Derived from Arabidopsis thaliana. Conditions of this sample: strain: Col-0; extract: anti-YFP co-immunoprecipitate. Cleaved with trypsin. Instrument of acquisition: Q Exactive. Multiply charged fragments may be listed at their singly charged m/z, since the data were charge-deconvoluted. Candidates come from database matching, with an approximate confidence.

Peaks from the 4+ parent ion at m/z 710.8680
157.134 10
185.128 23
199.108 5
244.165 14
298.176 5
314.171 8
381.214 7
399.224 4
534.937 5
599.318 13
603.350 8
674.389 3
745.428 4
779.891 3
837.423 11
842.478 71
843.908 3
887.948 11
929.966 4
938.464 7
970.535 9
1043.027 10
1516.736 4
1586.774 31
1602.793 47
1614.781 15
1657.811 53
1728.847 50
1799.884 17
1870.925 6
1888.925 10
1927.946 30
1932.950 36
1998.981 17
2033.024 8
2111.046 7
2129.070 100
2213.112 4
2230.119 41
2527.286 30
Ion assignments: none made
Top hit: unidentified